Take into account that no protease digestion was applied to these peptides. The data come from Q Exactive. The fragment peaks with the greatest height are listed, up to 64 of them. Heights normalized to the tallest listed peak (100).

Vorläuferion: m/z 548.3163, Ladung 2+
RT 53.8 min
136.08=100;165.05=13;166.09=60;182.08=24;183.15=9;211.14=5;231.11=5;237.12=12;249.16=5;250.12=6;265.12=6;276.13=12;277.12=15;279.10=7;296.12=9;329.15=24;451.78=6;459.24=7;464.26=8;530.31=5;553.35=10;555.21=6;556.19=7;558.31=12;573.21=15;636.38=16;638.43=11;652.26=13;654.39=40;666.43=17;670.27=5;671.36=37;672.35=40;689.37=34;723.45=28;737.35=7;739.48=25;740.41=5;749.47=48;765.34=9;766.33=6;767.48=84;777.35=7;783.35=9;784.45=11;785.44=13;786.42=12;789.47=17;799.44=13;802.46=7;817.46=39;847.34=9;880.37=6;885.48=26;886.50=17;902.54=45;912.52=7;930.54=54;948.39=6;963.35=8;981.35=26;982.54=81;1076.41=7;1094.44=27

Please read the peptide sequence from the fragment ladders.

Converting the precursor at m/z 548.3163 (2+) to neutral mass gives 1094.618 Da.

y series (read from the C-terminus; start 19.018, water plus a proton):
y1 166.09: +147.07 = F
y2 329.15: +163.06 = Y
y? 786.42: +457.27 = unidentified residues
y? 885.48: +99.06 = V
y? 982.54: +97.06 = P
Final y -> MH+: 113.09 = L/I

Starting from a proton (1.007), the b series reads from the N-terminus:
b2 211.14: +210.13 = possibly L/I + P (order not shown)
b? 553.35: +342.21 = unidentified residues
b? 666.43: +113.08 = L/I
b? 767.48: +101.05 = T
b? 930.54: +163.06 = Y
Difference between MH+ less water and the last b ion: 147.07 = F

b 553.35 plus y 786.42 differs from the neutral mass plus two protons by 243.14 = possibly D + K, or R + S (order not shown)

Partial sequence: LPV[243.14]LTYF. L = Leu or Ile.

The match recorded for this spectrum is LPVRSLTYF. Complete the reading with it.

243.14 Da is RS, whose residues add up to 243.133.
The whole peptide comes to 1094.612 Da, against 1094.618 measured.

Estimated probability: 99%
Labelled peaks: immonium Y at 136.08; b7 at 767.48; y8 at 982.54; y1 at 166.09; b8 at 930.54; b7-H2O at 749.47; a8 at 902.54; internal-PVRSLT at 654.39; y7 at 885.48; a7 at 739.48; y2 at 329.15; b6 at 666.43; y6 at 786.42; internal-TY-CO at 237.12; a6 at 638.43; b5 at 553.35; a2 at 183.15; internal-TY at 265.12; b2 at 211.14